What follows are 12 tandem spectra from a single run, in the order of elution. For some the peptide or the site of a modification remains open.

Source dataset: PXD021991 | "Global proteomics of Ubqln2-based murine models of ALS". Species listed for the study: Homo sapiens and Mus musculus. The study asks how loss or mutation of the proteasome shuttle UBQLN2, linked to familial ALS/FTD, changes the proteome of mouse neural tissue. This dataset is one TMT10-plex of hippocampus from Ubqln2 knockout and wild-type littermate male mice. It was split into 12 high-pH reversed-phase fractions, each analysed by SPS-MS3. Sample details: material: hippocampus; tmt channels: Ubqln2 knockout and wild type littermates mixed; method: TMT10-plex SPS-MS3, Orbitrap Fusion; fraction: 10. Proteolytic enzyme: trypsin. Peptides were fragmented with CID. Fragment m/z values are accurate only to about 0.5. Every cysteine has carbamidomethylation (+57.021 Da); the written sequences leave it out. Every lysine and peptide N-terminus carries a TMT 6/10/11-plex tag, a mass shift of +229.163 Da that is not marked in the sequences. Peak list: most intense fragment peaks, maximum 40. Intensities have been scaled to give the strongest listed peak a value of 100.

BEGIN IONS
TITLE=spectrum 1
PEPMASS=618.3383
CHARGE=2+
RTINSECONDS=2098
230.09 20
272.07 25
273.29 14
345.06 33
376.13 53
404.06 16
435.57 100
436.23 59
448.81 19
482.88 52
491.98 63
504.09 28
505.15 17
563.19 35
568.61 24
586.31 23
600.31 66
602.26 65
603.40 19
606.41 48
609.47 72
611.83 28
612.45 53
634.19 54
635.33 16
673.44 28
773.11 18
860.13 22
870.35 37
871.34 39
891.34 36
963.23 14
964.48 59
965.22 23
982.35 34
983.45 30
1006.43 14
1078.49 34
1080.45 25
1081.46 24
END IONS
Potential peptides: {"N(deam)SMAPEK": "98%"}
Fragment annotation: 609.47 precursor-H2O++, 602.26 y3, 634.19 b4, 376.13 y1, 891.34 y6, 563.19 b3, 345.06 b1, 673.44 y4, 603.40 y3 iso1, 635.33 b4 iso1, 404.06 a2

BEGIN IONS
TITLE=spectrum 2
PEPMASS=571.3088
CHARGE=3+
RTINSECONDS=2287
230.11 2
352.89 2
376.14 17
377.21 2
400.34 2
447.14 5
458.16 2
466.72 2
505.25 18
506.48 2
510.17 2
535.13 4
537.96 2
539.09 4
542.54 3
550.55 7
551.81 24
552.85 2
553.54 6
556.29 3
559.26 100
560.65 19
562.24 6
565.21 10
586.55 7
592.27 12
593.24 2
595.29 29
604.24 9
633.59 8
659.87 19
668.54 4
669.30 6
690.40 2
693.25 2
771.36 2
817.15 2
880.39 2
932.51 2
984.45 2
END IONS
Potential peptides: {"SAQTSLDSTSEK": "90%"}
Fragment annotation: 595.29 b10-H2O++, 551.81 b9-H2O++, 659.87 b11-H2O++, 560.65 b9++, 505.25 y2, 376.14 y1, 592.27 y3, 565.21 precursor-H2O+++, 604.24 b10++, 510.17 b8++, 593.24 y3 iso1, 400.34 b6-H2O++, 377.21 y1 iso1, 932.51 b7

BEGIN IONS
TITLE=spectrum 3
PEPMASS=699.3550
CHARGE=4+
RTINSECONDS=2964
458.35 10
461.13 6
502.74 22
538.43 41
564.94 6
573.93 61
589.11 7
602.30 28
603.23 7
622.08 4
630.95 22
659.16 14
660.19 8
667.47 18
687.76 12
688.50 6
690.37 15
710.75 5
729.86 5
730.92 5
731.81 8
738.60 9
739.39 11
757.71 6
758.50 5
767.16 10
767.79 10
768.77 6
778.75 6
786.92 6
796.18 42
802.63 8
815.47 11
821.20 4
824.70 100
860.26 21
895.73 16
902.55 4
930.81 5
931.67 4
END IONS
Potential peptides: {"STAGTGASAAAAGGGGSAAVTTSGGVGAGAGTR picked at isotope +1": "90%"}
Fragment annotation: 824.70 y21++, 573.93 b12++, 796.18 y20++, 538.43 b11++, 860.26 y22++, 895.73 y23++, 687.76 b16++, 815.47 y21-H2O++, 767.79 y19++, 731.81 b17++, 688.50 y8, 902.55 b21++

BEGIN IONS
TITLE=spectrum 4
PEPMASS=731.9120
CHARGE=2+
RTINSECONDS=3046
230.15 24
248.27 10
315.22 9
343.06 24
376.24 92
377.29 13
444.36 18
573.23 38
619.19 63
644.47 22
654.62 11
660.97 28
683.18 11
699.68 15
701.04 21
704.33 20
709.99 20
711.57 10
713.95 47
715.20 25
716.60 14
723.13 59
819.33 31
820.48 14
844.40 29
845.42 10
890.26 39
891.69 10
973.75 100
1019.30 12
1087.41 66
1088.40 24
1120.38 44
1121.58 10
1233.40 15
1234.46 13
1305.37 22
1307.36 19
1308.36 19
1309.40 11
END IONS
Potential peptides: {"LTEAAEQN(deam)K": "55%", "LTEAAEQ(deam)NK": "40%"}
Localization is not certain.
Fragment annotation (best match): 376.24 y1, 1087.41 b8, 619.19 y3, 723.13 precursor-H2O++, 1120.38 y8, 890.26 y6, 573.23 b3, 819.33 y5, 844.40 b6, 715.20 b5, 1088.40 b8 iso1, 343.06 b1, 644.47 b4, 444.36 b2, 820.48 y5 iso1, 377.29 y1 iso1, 1019.30 y7, 845.42 b6 iso1, 1121.58 y8 iso1, 315.22 a1

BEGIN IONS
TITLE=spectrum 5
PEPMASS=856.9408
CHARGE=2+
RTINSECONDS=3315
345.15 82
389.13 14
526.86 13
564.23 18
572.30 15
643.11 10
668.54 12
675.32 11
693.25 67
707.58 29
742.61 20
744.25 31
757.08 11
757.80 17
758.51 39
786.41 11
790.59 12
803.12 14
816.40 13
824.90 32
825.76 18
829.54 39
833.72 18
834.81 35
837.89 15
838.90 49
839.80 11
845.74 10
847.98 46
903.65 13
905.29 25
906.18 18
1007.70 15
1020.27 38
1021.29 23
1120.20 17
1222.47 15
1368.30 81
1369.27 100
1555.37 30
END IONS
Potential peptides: {"N(deam)FTNTPDESTK": "85%", "NFTN(deam)TPDESTK": "10%"}
Localization is not certain.
Fragment annotation (best match): 345.15 b1, 1368.30 y10, 693.25 y4, 847.98 precursor-H2O++, 1020.27 b7, 905.29 y6 or b6, 1021.29 b7 iso1, 564.23 y3, 1120.20 y8, 675.32 y4-H2O

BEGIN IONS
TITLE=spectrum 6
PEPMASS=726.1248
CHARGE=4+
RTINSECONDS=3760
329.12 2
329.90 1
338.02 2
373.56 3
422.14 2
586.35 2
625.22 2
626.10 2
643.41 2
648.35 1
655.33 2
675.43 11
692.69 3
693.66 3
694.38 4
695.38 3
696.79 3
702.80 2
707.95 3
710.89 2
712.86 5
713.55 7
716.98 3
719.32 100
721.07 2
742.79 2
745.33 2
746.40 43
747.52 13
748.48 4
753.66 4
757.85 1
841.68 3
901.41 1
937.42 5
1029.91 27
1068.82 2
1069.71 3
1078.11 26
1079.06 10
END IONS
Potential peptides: {"SVTSAAPPSPATTHQHSLEEPSNGIR picked at isotope +1": "60%"}
Fragment annotation: 719.32 y20+++, 746.40 b6, 1029.91 y19++, 1078.11 y20++, 747.52 b6 iso1, 675.43 b5, 937.42 y17++, 643.41 y6, 586.35 b4-H2O

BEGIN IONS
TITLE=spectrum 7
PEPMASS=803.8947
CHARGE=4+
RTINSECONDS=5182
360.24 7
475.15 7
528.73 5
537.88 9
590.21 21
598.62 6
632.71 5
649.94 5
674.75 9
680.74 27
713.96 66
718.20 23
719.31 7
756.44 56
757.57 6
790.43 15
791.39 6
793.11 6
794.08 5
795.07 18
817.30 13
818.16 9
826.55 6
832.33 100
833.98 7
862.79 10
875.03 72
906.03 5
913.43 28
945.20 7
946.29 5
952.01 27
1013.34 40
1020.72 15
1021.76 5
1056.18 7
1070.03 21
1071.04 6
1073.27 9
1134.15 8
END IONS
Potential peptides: {"RHCAYEHDIQALSTQVQQVQDDGQR picked at isotope +1": "98%"}
Fragment annotation: 832.33 b19+++, 875.03 b20+++, 713.96 b16+++, 756.44 b17+++, 1013.34 b24+++, 913.43 b21+++, 680.74 b15+++, 718.20 y6, 1070.03 b16++, 590.21 y5, 1020.72 b15++, 817.30 y7, 862.79 b12++, 1073.27 y9, 818.16 y7 iso1, 1134.15 b17++, 719.31 y6 iso1, 360.24 y3, 945.20 y8, 475.15 y4, 649.94 b8++, 906.03 b13++

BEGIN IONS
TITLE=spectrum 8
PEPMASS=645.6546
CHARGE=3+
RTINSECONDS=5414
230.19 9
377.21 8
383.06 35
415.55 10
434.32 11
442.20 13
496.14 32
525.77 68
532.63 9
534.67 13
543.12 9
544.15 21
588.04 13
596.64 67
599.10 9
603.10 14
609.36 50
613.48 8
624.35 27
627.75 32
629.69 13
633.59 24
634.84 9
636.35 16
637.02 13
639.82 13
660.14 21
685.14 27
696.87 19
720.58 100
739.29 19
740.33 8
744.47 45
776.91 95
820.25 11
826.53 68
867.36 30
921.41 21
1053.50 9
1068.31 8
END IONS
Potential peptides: {"TETVCTFQDGALVQH": "99%"}
Fragment annotation: 720.58 b11++, 776.91 b12++, 826.53 b13++, 525.77 b7-H2O++, 383.06 y3, 496.14 y4, 867.36 y8, 685.14 b10++, 624.35 y6, 660.14 b4, 921.41 b6, 739.29 y7, 639.82 precursor-H2O+++, 534.67 b7++, 442.20 b2-H2O, 820.25 b5, 434.32 y8++, 543.12 b3-H2O, 599.10 b8++, 1068.31 b7, 740.33 y7 iso1

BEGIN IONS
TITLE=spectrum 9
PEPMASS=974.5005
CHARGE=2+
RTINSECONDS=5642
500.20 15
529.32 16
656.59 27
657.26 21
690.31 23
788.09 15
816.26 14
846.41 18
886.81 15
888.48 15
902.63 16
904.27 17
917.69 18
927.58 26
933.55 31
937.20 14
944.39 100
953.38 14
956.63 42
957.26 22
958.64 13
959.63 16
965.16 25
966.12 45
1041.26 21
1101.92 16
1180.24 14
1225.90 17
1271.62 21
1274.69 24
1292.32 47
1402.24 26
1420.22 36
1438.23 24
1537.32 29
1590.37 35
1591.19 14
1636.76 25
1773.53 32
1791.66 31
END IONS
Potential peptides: {"QGLQCQVCSFVVHR picked at isotope +1": "70%"}
Fragment annotation: 944.39 b6, 927.58 b6-NH3, 965.16 precursor-H2O++, 657.26 y5, 904.27 y7, 500.20 a3, 816.26 b5

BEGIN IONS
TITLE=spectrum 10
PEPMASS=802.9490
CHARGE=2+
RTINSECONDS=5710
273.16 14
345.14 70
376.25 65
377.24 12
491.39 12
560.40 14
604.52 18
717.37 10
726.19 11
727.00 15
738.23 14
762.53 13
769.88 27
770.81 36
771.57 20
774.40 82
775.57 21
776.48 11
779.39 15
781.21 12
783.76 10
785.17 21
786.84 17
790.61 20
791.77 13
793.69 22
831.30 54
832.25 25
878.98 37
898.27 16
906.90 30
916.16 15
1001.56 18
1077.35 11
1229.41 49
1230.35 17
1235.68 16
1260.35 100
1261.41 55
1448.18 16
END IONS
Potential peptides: {"N(deam)GSQVDAVLDK": "95%"}
Fragment annotation: 1260.35 y10, 774.40 y5, 345.14 b1, 376.25 y1, 1261.41 y10 iso1, 831.30 b6, 1229.41 b10, 832.25 b6 iso1, 793.69 precursor-H2O++, 775.57 y5 iso1, 1001.56 b8, 604.52 y3, 1230.35 b10 iso1, 491.39 y2, 377.24 y1 iso1

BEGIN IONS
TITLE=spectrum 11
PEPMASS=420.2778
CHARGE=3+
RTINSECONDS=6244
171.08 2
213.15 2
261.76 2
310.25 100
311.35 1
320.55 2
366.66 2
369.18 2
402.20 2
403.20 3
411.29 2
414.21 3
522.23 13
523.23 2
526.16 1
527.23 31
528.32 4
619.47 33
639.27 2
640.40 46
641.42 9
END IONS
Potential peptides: {"AILIPPHLR": "99%"}
Fragment annotation: 310.25 y5++, 640.40 b4, 619.47 y5, 527.23 b3, 522.23 y4, 641.42 b4 iso1, 528.32 b3 iso1, 414.21 b2, 523.23 y4 iso1, 369.18 b5++, 213.15 y3++

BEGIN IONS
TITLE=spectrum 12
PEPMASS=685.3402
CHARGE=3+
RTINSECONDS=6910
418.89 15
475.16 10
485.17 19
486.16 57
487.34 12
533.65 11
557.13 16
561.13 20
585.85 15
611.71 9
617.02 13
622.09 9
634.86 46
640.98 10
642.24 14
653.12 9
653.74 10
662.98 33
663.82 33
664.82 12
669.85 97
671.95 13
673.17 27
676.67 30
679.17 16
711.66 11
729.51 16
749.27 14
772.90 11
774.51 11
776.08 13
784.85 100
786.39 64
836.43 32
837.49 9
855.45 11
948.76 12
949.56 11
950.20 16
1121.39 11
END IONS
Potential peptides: {"ASSDVM(ox)LN(deam)GFGGDAPTLR": "90%"}
Fragment annotation: 784.85 b14++, 786.39 y8, 486.16 y4, 634.86 b10++, 662.98 b11++, 836.43 b6, 561.13 b9++, 557.13 y5, 729.51 y7, 749.27 b13++, 487.34 y4 iso1, 1121.39 b9, 475.16 b3, 837.49 b6 iso1